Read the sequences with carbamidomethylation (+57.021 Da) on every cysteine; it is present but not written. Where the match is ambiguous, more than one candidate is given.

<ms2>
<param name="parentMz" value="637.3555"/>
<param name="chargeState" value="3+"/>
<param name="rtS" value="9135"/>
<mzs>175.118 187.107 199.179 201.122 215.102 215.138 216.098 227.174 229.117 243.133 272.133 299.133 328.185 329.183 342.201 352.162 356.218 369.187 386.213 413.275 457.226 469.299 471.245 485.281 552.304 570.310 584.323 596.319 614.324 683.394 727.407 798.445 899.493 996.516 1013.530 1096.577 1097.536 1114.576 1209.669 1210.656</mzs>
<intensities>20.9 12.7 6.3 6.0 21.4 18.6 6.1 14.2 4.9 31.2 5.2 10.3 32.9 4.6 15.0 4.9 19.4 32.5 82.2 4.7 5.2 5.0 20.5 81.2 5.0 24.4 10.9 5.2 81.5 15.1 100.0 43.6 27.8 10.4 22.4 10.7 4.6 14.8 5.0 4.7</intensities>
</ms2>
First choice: VDLLEILTNTALEVPNR [almost certain, 99%]
Modified residues: none | Precursor mass error: -3.9 ppm | Matched intensity: 93% | Backbone bonds with an ion: 13 of 16 | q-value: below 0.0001 | Protein's organism: Mytilus edulis | Observed mass: 1909.045 Da | Residues whose order the peaks leave open: V1-D2, L4-E5, P15-N16
Peak annotations: [(175.12, "y1"), (187.11, "a2"), (199.18, "internal LL-CO"), (201.12, "internal DL-CO"), (215.10, "b2"), (215.14, "internal LT"), (216.10, "internal TN"), (227.17, "internal LL"), (229.12, "internal DL"), (243.13, "internal LE"), (272.13, "y2-NH3"), (328.19, "b3"), (329.18, "internal LTN"), (342.20, "internal DLL"), (356.22, "internal LLE"), (369.19, "y3-NH3"), (386.21, "y3"), (469.30, "internal LLEI"), (471.25, "internal DLLE"), (485.28, "y4"), (552.30, "b5-H2O"), (570.31, "b5"), (614.32, "y5"), (683.39, "b6"), (727.41, "y6"), (798.45, "y7"), (899.49, "y8"), (996.52, "y9-NH3"), (1013.53, "y9"), (1096.58, "y10-H2O"), (1114.58, "y10")]

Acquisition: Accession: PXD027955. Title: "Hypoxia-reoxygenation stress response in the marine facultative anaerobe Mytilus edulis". Source organism: Mytilus edulis. Experimental condition: material: digestive gland mitochondria; extract: phosphoprotein enrichment; treatment: hypoxia-reoxygenation (10 min anoxia, 15 min reoxygenation). Proteins were subjected to digestion with trypsin. Source instrument: Q Exactive.